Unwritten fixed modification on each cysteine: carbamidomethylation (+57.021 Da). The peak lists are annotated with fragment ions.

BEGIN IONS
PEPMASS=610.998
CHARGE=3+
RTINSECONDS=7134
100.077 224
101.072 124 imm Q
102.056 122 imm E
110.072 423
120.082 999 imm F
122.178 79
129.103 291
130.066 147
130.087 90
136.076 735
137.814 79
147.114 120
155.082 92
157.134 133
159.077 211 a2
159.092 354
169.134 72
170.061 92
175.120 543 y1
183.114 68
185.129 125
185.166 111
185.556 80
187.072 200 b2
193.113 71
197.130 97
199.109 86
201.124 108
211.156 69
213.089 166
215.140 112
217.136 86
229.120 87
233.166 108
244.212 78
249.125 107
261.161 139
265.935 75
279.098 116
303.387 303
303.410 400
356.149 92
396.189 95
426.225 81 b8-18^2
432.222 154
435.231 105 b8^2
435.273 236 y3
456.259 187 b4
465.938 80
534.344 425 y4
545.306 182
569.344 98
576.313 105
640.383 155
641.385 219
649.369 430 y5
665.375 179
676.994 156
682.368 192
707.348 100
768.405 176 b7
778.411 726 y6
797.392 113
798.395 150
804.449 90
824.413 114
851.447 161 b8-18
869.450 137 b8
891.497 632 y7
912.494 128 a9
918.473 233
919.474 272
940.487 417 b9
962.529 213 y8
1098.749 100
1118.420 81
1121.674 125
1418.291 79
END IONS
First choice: DALRPSQTAIEDVFIR
Conf.: 0.99
Elemental formula: C80H131N23O26
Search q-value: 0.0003
Stretches of unproven order: D1-A2, L3-R4, P5-Q7, F14-I15

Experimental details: Sampled organism(s): Drosophila melanogaster. Proteolysis: trypsin. The experiment used HCD for fragmentation.